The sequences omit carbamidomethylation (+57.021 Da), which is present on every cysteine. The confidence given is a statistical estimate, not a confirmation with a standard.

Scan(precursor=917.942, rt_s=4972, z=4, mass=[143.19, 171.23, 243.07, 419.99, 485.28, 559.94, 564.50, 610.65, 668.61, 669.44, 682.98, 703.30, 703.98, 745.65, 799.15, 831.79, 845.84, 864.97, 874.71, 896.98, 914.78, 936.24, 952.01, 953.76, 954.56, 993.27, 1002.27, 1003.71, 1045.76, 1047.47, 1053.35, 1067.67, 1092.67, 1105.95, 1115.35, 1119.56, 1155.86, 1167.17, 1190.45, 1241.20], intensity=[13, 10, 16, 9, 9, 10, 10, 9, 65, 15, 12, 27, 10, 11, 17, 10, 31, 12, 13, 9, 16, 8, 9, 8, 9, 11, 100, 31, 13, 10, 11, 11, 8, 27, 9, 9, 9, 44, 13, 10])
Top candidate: GLGGAYERVEGTVDMMPTDLIYHTYLGEDGRPR
Assignment confidence: 90%
Mods: none
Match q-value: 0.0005
Order not shown by the fragments: G1-L2, G3-D14, T18-D19, I21-D29, G30-R33
What each peak is:
143.19  a2 or b4 2+
171.23  b2
243.07  y4 2+
485.28  y4
668.61  y17 3+
703.30  b14 2+
845.84  y14 2+
953.76  y16 2+
1002.27  y17 2+
1047.47  b20 2+
1067.67  y18 2+
1167.17  y31 3+
1190.45  b12 or y20 2+

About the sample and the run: The specimen is from Methylorubrum extorquens PA1. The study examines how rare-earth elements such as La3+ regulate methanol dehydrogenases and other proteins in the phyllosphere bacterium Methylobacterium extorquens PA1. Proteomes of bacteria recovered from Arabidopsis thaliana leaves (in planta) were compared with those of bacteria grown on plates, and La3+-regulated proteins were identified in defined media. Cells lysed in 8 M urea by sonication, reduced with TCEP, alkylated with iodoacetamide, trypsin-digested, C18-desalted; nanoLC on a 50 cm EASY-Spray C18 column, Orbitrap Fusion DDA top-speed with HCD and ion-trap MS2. Conditions of this sample: strain: PA1; material: bacterial cells. Proteolytic enzyme: trypsin. MS2 spectra: HCD, acquired on Orbitrap Fusion. Expect fragment mass errors of up to 0.5 m/z.